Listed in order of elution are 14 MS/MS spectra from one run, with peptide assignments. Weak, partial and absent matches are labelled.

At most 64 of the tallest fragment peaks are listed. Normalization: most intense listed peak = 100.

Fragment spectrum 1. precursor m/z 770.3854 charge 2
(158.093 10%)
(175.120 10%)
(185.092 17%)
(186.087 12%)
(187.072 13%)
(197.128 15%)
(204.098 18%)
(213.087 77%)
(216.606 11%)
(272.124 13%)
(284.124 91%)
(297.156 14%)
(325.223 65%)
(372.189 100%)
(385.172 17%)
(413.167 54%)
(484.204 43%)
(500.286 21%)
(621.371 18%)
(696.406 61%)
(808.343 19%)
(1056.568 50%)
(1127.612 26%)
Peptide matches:
1. PDAEATTGTPVKPAQG, 0.99
Share of listed intensity explained: 93% | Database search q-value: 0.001 | Precursor neutral mass: 1538.756 Da
Peaks accounted for:
372.19 y4
284.12 b3
213.09 b2
325.22 int. PVK
696.41 y7
413.17 b4
1056.57 y11
484.20 b5
1127.61 y12
500.29 y5
204.10 y2
621.37 int. PVKPAQ
385.17 a4
185.09 a2
197.13 int. PV
297.16 int. PAQ
187.07 y2-NH3
272.12 int. AEA
186.09 y2-H2O

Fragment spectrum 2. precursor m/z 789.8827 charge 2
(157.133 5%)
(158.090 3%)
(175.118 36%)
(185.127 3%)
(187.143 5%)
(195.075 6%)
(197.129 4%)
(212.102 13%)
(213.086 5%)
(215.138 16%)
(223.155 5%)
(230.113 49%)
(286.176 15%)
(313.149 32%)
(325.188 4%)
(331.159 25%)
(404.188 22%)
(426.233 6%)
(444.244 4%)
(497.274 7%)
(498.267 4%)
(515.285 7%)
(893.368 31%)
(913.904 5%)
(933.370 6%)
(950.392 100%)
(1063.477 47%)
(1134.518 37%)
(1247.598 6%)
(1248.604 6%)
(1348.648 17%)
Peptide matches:
1. TQTLAIGPYNDNDR at M+1, 0.99
Share of listed intensity explained: 95% | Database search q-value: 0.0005 | Precursor neutral mass: 1577.751 Da (M+1 peak)
Peaks accounted for:
950.39 y8
230.11 b2
1063.48 y9
1134.52 y10
175.12 y1
313.15 b3-H2O
893.37 y7
331.16 b3
404.19 y3
1348.65 y12
215.14 int. TL
286.18 int. TLA
212.10 b2-H2O
497.27 b5-H2O
515.29 b5
1248.60 y11 13C
1247.60 y11
933.37 y8-NH3
426.23 b4-H2O
157.13 int. LA-CO
213.09 b2-NH3
187.14 int. TL-CO
444.24 b4
197.13 int. TL-H2O
185.13 int. LA
158.09 y1-NH3

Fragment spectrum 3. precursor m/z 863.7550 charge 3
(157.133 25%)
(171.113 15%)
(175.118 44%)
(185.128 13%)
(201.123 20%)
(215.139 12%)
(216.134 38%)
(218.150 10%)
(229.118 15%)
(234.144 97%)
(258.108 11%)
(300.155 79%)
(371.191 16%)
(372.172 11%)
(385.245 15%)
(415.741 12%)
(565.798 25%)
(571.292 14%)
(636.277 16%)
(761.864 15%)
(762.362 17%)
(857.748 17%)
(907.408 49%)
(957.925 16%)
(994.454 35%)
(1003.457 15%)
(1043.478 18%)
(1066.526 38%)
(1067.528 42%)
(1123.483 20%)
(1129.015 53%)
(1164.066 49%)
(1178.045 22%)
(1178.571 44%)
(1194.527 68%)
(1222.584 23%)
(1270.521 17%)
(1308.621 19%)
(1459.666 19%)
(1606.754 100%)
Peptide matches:
1. ISGYGRFGLDYNDANDRAVNGVSK at M+1, 0.45
2. LSGYGRFGLDYNDANDRAVNGVSK at M+1, 0.45
Mass alone cannot separate the I and L versions.
Precursor neutral mass: 2588.243 Da (M+1 peak)
Peaks accounted for under the best match:
234.14 y2
1067.53 b10 13C
216.13 y2-H2O
1066.53 b10
565.80 y11++
1178.05 b22++
201.12 b2
762.36 y14++ 13C
857.75 precursor-NH3+++
957.93 b17++
761.86 y14++
415.74 y8++

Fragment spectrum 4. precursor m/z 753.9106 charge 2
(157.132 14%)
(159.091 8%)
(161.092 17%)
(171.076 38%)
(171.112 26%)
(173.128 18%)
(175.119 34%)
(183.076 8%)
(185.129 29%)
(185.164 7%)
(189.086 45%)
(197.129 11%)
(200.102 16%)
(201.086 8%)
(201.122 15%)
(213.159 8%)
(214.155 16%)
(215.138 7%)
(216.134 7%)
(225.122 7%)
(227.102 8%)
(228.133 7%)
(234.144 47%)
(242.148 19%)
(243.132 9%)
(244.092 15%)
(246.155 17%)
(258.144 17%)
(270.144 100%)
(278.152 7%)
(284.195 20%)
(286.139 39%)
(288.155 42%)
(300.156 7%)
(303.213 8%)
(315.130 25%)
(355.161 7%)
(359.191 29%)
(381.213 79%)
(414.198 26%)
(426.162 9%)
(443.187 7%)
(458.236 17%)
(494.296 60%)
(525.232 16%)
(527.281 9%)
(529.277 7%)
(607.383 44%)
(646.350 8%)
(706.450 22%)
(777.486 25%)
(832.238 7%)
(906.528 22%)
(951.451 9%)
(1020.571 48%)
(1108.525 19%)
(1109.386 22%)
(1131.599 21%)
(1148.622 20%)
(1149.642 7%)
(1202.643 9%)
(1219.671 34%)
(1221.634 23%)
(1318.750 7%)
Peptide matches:
1. STVAQNEAVIIFSK, 0.99
Share of listed intensity explained: 69% | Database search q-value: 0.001 | Precursor neutral mass: 1505.807 Da
Peaks accounted for:
270.14 b3-H2O
381.21 y3
494.30 y4
1020.57 y9
234.14 y2
189.09 b2
607.38 y5
288.16 b3
171.08 b2-H2O
1219.67 y11
359.19 b4
171.11 int. VA
414.20 int. NEAV
777.49 y7
315.13 int. NEA
906.53 y8
706.45 y6
1131.60 y10-NH3
1148.62 y10
284.20 int. AVI
173.13 int. TV-CO
161.09 a2
200.10 int. AQ
201.12 int. TV
244.09 int. NE
1202.64 y11-NH3
183.08 int. EA-H2O
201.09 int. EA
213.16 int. VI
300.16 int. EAV
443.19 int. AQNE
185.16 int. VI-CO
1318.75 y12
216.13 y2-H2O

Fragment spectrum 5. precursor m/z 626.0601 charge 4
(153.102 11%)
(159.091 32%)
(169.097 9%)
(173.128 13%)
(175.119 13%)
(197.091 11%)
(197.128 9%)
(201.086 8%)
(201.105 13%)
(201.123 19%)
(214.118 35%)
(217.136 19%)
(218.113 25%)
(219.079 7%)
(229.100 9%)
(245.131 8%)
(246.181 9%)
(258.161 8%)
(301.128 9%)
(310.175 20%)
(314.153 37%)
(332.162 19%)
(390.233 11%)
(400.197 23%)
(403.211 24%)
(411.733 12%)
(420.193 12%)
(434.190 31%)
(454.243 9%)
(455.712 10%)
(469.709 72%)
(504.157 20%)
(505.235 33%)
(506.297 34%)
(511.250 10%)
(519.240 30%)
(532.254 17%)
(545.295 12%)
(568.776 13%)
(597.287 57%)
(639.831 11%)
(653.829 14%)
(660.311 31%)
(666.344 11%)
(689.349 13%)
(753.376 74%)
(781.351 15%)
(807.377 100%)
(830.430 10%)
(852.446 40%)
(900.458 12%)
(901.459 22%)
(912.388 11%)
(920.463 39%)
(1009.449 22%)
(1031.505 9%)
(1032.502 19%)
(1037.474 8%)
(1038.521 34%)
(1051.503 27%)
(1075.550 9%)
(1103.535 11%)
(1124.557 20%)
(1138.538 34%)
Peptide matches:
1. TAYHEAGHAVVGLALPMC(cam)DPVYK at M+2, 0.99
Share of listed intensity explained: 26% | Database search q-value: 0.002 | Precursor neutral mass: 2500.211 Da (M+2 peak)
Peaks accounted for:
469.71 b9++
597.29 b12++
506.30 y4
434.19 b8++
519.24 b10++
1009.45 y8
504.16 int. PMC(cam)D
310.18 y2
781.35 y6
653.83 b13++
568.78 b11++
689.35 b14++
912.39 y7
1037.47 b10

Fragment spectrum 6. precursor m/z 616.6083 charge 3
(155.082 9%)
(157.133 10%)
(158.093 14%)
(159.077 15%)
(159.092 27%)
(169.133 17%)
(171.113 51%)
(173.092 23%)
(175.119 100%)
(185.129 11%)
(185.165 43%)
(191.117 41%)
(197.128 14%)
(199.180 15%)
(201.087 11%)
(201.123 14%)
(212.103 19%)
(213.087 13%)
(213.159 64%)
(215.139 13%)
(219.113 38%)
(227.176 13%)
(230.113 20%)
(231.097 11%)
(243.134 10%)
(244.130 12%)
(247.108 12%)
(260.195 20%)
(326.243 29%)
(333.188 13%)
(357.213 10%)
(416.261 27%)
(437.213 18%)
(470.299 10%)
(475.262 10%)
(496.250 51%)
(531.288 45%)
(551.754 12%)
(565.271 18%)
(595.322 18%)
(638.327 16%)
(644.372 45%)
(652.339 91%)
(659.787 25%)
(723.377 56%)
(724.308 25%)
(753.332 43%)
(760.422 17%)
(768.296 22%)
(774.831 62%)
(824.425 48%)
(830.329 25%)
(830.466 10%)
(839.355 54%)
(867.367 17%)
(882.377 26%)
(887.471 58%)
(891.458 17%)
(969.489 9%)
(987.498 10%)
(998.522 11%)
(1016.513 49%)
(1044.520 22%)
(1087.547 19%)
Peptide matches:
1. GLETETDVVEGMQFDR plus a sodium ion in place of a proton (+21.982 Da), site not determined, 0.90
Precursor neutral mass: 1846.803 Da
Peaks accounted for:
175.12 y1
774.83 y13++
839.36 y14++
171.11 b2
753.33 y6
219.11 y3++
882.38 y7
659.79 y11++
724.31 y12++
768.30 b7
565.27 y4
437.21 y3
867.37 b8
158.09 y1-NH3

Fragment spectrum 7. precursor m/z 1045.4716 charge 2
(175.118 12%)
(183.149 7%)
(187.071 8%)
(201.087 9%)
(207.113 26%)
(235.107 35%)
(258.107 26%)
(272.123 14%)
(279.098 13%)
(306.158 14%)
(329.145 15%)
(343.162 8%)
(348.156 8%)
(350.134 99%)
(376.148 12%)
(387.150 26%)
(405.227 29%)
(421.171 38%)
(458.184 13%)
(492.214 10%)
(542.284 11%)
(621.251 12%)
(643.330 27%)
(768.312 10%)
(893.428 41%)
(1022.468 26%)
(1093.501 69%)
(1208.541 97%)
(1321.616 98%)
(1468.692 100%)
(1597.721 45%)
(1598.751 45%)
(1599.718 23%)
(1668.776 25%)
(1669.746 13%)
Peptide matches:
1. AYDAAEFLDAESYTHVMR at M+1, 0.99
Share of listed intensity explained: 87% | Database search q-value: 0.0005 | Precursor neutral mass: 2088.929 Da (M+1 peak)
Peaks accounted for:
1468.69 y12
350.13 b3
1321.62 y11
1208.54 y10
1093.50 y9
1597.72 y13
893.43 y7
421.17 b4
235.11 b2
405.23 y3
643.33 y5
1022.47 y8
387.15 int. DAAE
207.11 a2
258.11 int. DAA
1668.78 y14
306.16 y2
272.12 int. AAE
279.10 int. YD
175.12 y1
621.25 b6
542.28 y4
768.31 b7
492.21 b5
201.09 int. AE
187.07 int. DA
348.16 int. AEF

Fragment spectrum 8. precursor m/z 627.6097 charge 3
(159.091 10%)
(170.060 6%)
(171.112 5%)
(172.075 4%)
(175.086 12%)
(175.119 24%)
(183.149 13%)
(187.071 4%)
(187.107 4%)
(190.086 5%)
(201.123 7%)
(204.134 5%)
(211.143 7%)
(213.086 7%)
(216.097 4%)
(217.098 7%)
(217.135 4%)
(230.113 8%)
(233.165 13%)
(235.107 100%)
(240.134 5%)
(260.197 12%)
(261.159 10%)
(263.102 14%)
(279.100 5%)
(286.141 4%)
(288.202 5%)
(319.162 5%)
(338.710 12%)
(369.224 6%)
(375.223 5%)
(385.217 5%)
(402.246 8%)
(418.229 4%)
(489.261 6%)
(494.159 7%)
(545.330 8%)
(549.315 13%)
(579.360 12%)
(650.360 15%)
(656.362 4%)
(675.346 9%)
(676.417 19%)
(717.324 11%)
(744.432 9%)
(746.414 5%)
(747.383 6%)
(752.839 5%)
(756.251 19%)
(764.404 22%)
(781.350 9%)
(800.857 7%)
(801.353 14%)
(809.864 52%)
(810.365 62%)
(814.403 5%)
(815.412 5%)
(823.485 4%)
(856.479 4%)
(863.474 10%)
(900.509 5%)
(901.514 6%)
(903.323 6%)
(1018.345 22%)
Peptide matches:
1. DFGGAGNDFDVNTFNLR plus a sodium ion in place of a proton (+21.982 Da), site not determined, 0.90
Precursor neutral mass: 1879.807 Da
Peaks accounted for:
235.11 a2
810.37 y15++ 13C
809.86 y15++
175.12 y1
1018.35 b10
764.40 y6
756.25 b8
650.36 y5
263.10 b2
801.35 y15-NH3++
549.32 y4
717.32 y12++
863.47 y7
781.35 y14++
402.25 y3
800.86 y15-H2O++
747.38 y6-NH3
903.32 b9
752.84 y13++
288.20 y2
385.22 y3-NH3
216.10 int. NT

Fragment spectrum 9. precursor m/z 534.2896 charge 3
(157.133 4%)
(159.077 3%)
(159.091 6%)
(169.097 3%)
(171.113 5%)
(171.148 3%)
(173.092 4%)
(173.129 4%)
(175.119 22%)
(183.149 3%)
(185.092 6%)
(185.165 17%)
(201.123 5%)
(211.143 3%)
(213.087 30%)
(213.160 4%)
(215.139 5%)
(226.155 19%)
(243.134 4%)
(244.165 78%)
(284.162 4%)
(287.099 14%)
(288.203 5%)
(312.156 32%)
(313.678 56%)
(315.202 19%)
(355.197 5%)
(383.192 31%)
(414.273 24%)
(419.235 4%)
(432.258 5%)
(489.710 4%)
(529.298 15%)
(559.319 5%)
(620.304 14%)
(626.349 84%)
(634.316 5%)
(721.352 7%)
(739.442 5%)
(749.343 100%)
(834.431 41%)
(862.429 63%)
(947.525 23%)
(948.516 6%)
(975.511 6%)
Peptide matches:
1. DGNVVIELLPDVAPK, carrying a sodium ion in place of a proton (+21.982 Da) at an undetermined site, 0.90
Precursor neutral mass: 1599.847 Da
Peaks accounted for:
749.34 b7
626.35 y6
244.17 y2
862.43 b8
313.68 y6++
834.43 a8
312.16 int. PDV
383.19 int. PDVA
213.09 int. PD
414.27 y4
226.16 y2-H2O
315.20 y3
185.17 int. VI-CO
529.30 y5
620.30 b6
721.35 a7
975.51 b9
185.09 int. PD-CO
215.14 int. IE-CO
171.11 int. VA
739.44 y7
243.13 int. IE
213.16 int. VI
183.15 int. LP-CO
169.10 int. AP
211.14 int. LP

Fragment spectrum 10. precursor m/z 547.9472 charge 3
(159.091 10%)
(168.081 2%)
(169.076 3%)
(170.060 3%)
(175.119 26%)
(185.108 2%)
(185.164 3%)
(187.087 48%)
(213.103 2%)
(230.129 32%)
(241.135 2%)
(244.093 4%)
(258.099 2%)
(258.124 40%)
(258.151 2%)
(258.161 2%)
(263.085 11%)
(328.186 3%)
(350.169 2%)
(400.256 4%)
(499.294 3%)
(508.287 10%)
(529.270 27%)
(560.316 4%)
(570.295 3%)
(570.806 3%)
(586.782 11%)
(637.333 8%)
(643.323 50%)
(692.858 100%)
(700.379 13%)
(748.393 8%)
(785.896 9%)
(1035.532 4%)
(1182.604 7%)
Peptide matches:
1. AWVLDVLADEGYIR plus a sodium ion in place of a proton (+21.982 Da), site not determined, 0.90
Precursor neutral mass: 1640.820 Da
Peaks accounted for:
692.86 y12++
643.32 y11++
258.12 b2
230.13 a2
529.27 y9++
175.12 y1
586.78 y10++
159.09 immonium W
508.29 y4
785.90 y13++
637.33 y5
328.19 int. VLD

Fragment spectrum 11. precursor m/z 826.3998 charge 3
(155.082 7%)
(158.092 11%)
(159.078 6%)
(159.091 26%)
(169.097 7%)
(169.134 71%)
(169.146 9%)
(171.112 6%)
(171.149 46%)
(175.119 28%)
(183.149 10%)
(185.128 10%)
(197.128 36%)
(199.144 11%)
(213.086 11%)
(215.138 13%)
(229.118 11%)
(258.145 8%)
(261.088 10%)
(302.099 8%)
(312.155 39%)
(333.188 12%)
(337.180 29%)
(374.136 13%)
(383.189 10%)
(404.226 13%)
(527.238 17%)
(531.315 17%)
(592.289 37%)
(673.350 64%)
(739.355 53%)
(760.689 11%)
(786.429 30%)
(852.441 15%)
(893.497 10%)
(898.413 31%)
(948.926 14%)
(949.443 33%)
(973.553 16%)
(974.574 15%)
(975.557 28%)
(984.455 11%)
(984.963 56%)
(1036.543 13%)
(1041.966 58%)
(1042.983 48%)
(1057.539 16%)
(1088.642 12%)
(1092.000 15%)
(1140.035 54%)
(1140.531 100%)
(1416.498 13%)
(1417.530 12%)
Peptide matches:
1. VVPVDATGAGDQFAAGFLFGMATGR and a sodium ion in place of a proton (+21.982 Da), position not fixed by the fragments, 0.90
Precursor neutral mass: 2476.178 Da
Peaks accounted for:
1140.53 y23++ 13C
1041.97 y21++
1140.04 y23++
739.36 y7
171.15 a2
312.16 int. PVD
592.29 y6
898.41 y18++
175.12 y1
852.44 y8
948.93 y19++
404.23 y4
333.19 y3
199.14 b2
158.09 y1-NH3
984.46 y20++
383.19 int. PVDA

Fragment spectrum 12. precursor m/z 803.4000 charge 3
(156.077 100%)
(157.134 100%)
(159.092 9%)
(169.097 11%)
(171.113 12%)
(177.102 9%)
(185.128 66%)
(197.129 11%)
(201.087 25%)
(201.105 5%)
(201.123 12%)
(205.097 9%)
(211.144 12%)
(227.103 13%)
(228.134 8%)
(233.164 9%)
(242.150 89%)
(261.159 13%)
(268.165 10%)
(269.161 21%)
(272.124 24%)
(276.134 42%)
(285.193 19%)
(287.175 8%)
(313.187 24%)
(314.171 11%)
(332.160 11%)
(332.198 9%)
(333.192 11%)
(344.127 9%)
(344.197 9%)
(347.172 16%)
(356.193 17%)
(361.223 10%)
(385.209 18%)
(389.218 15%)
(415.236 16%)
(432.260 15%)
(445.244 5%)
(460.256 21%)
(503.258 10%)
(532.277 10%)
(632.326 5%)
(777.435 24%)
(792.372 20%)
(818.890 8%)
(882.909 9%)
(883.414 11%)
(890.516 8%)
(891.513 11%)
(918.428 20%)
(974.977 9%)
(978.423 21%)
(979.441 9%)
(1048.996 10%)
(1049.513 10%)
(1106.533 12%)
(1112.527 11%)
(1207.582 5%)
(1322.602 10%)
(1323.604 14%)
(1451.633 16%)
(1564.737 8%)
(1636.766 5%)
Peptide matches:
1. ALGAFLAEAIEDTKADGTMFSLH, 0.99
Share of listed intensity explained: 72% | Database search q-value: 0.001 | Precursor neutral mass: 2407.178 Da
Peaks accounted for:
156.08 y1
157.13 a2
242.15 b3
185.13 b2
276.13 int. GAF
201.09 int. AE
313.19 b4
272.12 int. AEA
269.16 y2
460.26 b5
918.43 y17++
792.37 y7
285.19 a4
385.21 int. LAEA
356.19 y3
1451.63 y13
432.26 a5
389.22 int. LGAF
1323.60 y12 13C
261.16 int. FL
1106.53 y10
171.11 int. LG
201.12 int. SL
1112.53 y21++
883.41 y16++ 13C
314.17 int. LAE
1322.60 y12
503.26 y4
332.20 int. AFL
233.16 int. FL-CO
882.91 y16++
974.98 y18++
1564.74 y14
1207.58 y11

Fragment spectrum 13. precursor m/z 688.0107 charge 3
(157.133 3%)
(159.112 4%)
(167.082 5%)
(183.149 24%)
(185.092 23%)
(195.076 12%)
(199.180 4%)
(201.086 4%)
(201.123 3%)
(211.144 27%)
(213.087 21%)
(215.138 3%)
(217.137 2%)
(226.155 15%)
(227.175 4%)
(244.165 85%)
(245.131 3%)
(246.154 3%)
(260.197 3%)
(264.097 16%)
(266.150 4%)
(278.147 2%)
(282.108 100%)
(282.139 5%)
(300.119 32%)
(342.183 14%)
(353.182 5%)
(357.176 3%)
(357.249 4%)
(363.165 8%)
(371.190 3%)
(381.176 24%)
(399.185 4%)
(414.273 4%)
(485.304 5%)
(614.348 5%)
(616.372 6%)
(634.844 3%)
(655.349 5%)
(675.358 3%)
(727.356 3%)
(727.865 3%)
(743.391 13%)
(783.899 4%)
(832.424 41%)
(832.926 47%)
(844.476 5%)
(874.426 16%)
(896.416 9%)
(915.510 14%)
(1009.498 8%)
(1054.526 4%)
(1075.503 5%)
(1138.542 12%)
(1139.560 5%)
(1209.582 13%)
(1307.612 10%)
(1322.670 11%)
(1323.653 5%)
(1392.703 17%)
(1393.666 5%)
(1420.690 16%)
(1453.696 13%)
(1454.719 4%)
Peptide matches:
1. DPSVPLMLAELMEEAGLPK plus a sodium ion in place of a proton (+21.982 Da), site not determined, 0.90
Precursor neutral mass: 2061.010 Da
Peaks accounted for:
282.11 b3-H2O
244.17 y2
832.93 y15++ 13C
832.42 y15++
300.12 b3
211.14 int. PL
381.18 b4-H2O
183.15 int. PL-CO
185.09 a2
213.09 b2
874.43 y8
226.16 y2-H2O
342.18 int. PLM
1209.58 y11
1453.70 y13
743.39 y7
195.08 b2-H2O
1138.54 y10
1322.67 y12
614.35 y6
485.30 y5
1075.50 b10
783.90 y14++
414.27 y4
357.25 y3
399.19 b4
201.09 int. EA
727.36 y13++
371.19 a4
245.13 int. LM
217.14 int. LM-CO

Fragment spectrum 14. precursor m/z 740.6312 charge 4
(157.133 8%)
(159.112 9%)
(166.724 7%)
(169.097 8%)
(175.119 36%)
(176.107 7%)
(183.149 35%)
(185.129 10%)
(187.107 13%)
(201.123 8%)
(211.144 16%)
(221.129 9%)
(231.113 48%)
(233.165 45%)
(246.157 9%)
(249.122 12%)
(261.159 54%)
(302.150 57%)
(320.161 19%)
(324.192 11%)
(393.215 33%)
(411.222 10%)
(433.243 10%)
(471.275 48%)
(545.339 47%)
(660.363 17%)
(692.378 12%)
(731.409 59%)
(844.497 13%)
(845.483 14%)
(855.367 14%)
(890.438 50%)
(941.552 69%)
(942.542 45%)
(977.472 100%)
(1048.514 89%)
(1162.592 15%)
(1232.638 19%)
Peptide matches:
1. IFVDSVDTTLDHIGELMMPLADGVITR at M+1, 0.90
Share of listed intensity explained: 36% | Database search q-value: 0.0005 | Precursor neutral mass: 2958.496 Da (M+1 peak)
Peaks accounted for:
941.55 y9
731.41 y7
261.16 b2
471.28 y9++
545.34 y5
233.17 a2
175.12 y1
660.36 y6
844.50 y8

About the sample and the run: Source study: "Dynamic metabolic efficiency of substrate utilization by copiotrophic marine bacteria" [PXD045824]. Species listed for the study: Alteromonas macleodii and Ruegeria pomeroyi DSS-3. Enzyme: trypsin. Measured on Orbitrap Fusion.